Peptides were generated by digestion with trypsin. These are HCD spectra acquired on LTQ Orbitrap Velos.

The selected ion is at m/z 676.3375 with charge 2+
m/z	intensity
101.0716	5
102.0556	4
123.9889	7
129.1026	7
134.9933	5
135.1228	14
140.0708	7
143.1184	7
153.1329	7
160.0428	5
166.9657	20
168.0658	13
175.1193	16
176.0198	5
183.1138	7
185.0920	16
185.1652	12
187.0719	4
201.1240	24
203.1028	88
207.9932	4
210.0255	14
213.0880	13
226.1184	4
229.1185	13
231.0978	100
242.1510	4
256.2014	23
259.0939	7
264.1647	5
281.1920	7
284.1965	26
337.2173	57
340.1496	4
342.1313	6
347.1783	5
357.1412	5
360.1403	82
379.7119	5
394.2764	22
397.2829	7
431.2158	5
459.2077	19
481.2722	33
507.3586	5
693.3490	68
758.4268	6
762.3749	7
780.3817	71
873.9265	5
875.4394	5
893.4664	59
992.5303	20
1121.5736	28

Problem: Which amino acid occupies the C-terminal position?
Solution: Lysine (K).

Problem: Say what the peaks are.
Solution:
b2	231.0978
a2	203.1028
b3	360.1403
y8	780.3817
y7	693.3490
y9	893.4664
y3	337.2173
y5	481.2722
y11	1121.5736
int(LS)	201.1240
y10	992.5303
b4	459.2077
int(SP)	185.0920
y1-H2O	135.1228
b2-H2O	213.0880
int(EV)	229.1185
int(LS-H2O)	183.1138
y8-H2O	762.3749
y1	153.1329
int(EE)	259.0939
b3-H2O	342.1313
y7^2	347.1783
a4	431.2158
int(SPDG)	357.1412
immonium E	102.0556

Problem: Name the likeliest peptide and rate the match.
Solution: TEEVLSPDGSPSK[Label:13C(6)] - 0.99

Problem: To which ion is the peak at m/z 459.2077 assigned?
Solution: Ion b4 is the peak at m/z 459.2077: the first 4 residues (TEEV), charge 1+.

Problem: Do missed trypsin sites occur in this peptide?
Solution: No, none.

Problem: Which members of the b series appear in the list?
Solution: b2, b3 and b4.